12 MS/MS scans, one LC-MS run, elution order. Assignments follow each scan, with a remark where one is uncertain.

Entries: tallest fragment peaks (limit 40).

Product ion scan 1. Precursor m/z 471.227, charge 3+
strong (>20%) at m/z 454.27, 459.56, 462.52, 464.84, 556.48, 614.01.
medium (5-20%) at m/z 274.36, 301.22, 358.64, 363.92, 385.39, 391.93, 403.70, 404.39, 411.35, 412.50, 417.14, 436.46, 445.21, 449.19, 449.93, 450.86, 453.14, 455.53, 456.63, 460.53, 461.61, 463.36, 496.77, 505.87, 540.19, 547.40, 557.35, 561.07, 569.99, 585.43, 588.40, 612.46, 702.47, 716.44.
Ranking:
1) GSGAGGAGGPGTPGGAQR - 60%
Explained peaks: 363.92 = b11(2+) | 449.19 = y10(2+) | 462.52 = b13(2+) | 585.43 = y6

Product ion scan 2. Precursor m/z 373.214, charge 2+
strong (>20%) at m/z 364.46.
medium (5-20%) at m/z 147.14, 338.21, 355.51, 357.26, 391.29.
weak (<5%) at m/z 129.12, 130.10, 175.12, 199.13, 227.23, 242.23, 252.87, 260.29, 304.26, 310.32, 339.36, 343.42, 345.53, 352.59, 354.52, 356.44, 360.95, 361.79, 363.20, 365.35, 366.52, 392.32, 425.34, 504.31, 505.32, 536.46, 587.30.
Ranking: unidentified

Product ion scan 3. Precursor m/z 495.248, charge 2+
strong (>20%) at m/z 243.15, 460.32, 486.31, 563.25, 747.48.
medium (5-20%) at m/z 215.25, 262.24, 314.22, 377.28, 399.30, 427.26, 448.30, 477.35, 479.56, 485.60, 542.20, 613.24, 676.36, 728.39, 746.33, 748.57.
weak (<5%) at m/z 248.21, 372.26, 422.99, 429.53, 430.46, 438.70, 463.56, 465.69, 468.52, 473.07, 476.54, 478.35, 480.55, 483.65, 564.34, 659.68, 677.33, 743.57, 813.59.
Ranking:
1) ELSPSVDSR - 98%
Cleavages seen: 4 of 8
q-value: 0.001
From protein: Proto-oncogene serine/threonine-protein kinase mos (Mos, P00536)
Order not shown by the fragments: E1-L2, S3-P4, S5-V6, S8-R9
Explained peaks: 215.25 = a2 | 243.15 = b2 | 262.24 = y2 | 377.28 = y3 | 399.30 = a4 | 427.26 = b4 | 486.31 = precursor-H2O(2+) | 563.25 = y5 | 564.34 = y5+i | 613.24 = b6 | 728.39 = b7 | 747.48 = y7 | 748.57 = y7+i

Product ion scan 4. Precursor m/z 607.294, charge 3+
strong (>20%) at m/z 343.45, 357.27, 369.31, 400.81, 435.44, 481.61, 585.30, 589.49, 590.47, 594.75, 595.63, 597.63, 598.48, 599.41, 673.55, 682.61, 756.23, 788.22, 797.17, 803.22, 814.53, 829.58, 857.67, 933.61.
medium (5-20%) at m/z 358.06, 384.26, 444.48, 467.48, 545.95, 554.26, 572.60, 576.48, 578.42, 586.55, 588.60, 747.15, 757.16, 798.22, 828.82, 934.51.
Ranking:
1) ARPPGPHSSPSYEFYK - 35%
Explained peaks: 357.27 = b7(2+) | 400.81 = b8(2+) | 435.44 = b9-H2O(2+) | 444.48 = b9(2+) | 554.26 = y9(2+) | 576.48 = b6 | 673.55 = b13-H2O(2+) | 682.61 = b13(2+) | 756.23 = b14(2+) | 797.17 = y14(2+) | 933.61 = y7 | 934.51 = y7+i

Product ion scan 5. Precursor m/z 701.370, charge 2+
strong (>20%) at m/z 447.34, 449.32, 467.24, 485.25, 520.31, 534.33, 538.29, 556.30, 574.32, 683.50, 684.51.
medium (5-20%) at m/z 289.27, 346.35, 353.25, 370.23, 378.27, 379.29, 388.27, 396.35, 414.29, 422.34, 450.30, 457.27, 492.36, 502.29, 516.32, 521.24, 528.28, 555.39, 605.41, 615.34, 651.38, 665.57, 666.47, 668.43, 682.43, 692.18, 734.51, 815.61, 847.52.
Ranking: no reliable match

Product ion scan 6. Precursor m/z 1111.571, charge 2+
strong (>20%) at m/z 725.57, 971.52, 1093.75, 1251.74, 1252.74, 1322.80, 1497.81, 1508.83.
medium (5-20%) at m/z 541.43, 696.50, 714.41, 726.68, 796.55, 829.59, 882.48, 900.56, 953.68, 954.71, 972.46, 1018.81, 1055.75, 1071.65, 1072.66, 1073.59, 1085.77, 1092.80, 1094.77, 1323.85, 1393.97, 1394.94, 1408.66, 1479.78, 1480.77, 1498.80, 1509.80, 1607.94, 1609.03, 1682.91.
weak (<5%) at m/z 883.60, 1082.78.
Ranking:
1) DAAGTAQVDAAPVTSAAPSPPVTK - 90%
Cleavages seen: 10 of 23
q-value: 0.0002
From protein: Tubulin-specific chaperone C (Tbcc, Q8VCN9)
Order not shown by the fragments: D1-A2, A3-Q7, P12-V13, T14-A16, P18-S19, P20-K24
Explained peaks: 541.43 = y5 | 696.50 = b8-H2O | 714.41 = b8 | 725.57 = y7 | 726.68 = y7+i | 796.55 = y8 | 829.59 = b9 | 882.48 = b10-H2O | 900.56 = b10 | 971.52 = b11 | 972.46 = b11+i | 1018.81 = y22(2+) | 1055.75 = y11 | 1251.74 = y13 | 1252.74 = y13+i | 1322.80 = y14 | 1323.85 = y14+i | 1393.97 = y15 | 1394.94 = y15+i | 1408.66 = b16-H2O | 1479.78 = b17-H2O | 1497.81 = b17 | 1498.80 = b17+i | 1508.83 = y16 | 1509.80 = y16+i | 1607.94 = y17 | 1609.03 = y17+i

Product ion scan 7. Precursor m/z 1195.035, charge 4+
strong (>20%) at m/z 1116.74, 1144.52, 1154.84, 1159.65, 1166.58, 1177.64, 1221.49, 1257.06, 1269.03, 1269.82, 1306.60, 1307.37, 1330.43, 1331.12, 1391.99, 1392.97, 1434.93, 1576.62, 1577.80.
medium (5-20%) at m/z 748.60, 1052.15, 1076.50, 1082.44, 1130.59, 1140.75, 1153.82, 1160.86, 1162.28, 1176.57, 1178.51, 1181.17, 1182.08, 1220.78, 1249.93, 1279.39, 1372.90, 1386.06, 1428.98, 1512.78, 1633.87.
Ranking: no peptide assigned

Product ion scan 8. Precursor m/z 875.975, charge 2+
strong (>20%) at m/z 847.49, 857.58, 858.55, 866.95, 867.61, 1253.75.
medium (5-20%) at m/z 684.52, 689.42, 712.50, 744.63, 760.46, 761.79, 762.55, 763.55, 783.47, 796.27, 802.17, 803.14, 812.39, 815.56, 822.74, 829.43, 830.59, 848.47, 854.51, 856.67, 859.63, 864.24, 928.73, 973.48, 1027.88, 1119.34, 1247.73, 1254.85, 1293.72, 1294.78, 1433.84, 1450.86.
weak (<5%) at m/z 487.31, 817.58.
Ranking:
1) QGPSKPEVLSIQWPGK - 99%
Cleavages seen: 6 of 15
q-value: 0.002
From protein: N-terminal EF-hand calcium-binding protein 1 (Necab1, Q8BG18)
Order not shown by the fragments: P3-K5, P6-L9, S10-Q12, P14-K16
Explained peaks: 487.31 = y4 | 783.47 = y14(2+) | 812.39 = y15(2+) | 815.56 = y7 | 866.95 = precursor-H2O(2+) | 1247.73 = b12-NH3 | 1253.75 = y11 | 1254.85 = y11+i | 1433.84 = b13-NH3 | 1450.86 = b13

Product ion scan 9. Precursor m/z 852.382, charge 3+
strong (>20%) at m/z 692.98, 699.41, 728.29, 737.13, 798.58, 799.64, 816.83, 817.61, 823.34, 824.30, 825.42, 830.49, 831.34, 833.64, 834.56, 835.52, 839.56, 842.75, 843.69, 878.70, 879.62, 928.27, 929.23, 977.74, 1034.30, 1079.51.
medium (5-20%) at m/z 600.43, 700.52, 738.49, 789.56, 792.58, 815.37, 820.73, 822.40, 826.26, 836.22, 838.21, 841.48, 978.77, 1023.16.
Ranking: unknown

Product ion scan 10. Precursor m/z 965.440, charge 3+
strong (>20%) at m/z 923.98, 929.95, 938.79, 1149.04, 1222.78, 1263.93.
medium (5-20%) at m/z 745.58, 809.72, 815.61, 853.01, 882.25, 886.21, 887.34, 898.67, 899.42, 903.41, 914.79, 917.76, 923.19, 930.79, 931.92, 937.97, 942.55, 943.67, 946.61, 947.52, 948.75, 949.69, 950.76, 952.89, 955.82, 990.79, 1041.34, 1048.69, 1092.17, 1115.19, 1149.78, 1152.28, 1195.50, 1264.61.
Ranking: unassigned

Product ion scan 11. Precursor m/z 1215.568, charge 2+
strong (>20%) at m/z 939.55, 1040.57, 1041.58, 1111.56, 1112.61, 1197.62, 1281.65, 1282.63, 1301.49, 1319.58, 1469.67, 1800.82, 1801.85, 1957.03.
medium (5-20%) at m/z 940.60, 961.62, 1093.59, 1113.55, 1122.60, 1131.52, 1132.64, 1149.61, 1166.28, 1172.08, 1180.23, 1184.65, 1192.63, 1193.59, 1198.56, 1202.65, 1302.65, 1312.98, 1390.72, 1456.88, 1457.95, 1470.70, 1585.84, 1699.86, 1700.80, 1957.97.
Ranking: no confident match

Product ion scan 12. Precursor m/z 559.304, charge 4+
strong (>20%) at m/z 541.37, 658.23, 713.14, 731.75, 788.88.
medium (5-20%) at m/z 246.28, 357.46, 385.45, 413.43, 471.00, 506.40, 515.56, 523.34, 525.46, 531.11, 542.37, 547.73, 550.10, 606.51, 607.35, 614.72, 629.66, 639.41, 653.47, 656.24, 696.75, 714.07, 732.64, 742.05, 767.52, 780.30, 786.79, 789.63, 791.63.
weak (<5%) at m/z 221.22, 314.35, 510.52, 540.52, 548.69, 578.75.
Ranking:
1) DKVQENLLASGVDLVTYITR - 90%
Cleavages seen: 4 of 19
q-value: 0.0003
From protein: V-type proton ATPase subunit C 1 (Atp6v1c1, Q9Z1G3)
Order not shown by the fragments: D1-A9, G11-L14, T16-R20
Explained peaks: 506.40 = b9(2+) | 550.10 = b10(2+) | 653.47 = y5 | 742.05 = b14(2+) | 791.63 = b15(2+)

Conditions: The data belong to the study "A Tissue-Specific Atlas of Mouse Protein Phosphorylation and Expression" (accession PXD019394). The sample analysed here came from Mus musculus. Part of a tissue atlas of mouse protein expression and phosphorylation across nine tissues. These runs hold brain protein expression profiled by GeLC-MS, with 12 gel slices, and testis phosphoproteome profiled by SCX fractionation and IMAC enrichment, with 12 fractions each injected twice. Tissue protein extracts separated by SDS-PAGE (65 µg), gel slices digested in-gel with trypsin; phosphopeptides enriched by SCX fractionation and IMAC; LC-MS/MS on LTQ-Velos-Orbitrap. The sample: run type: fraction series; material: brain; extract: whole proteome, in-gel tryptic digest; fraction: 9. The digest was prepared with trypsin. Note that fragmentation was by CID. Fragment masses are of low resolution, good to about 0.5 m/z.